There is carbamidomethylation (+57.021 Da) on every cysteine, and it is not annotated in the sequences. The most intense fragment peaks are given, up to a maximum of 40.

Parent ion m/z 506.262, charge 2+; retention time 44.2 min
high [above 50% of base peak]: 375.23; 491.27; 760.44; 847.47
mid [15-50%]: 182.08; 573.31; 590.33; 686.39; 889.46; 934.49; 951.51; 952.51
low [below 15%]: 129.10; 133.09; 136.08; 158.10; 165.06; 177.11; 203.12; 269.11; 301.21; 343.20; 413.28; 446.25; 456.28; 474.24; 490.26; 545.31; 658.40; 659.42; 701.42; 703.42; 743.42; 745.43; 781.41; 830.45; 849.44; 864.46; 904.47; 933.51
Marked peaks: 182.08 y(1), 269.11 y(2), 781.41 y(7), 864.46 z(8), 474.24 b(4), 573.31 b(5), 686.39 b(6), 743.42 b(7), 830.45 b(8), 491.27 c(4), 590.33 c(5), 703.42 c(6), 760.44 c(7), 847.47 c(8), 375.23 c(3)-H, 490.26 c(4)-H, 203.12 a(2), 446.25 a(4), 545.31 a(5), 658.40 a(6), 343.20 int(VKD), 456.28 int(KDVI), 136.08 Y immonium
Leading candidate: MVKDVIGSY
Match probability: 0.99
Theoretical neutral mass: 1010.5107 Da; Matched intensity: 71%; Cleavages seen: 7 of 8; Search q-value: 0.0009; Measured neutral mass: 1010.509 Da

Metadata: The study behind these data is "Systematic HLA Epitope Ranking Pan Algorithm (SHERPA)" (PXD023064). Material from Homo sapiens was analysed. No protease was added before measurement. Spectra from Orbitrap Fusion Lumos, fragmentation method EThcD.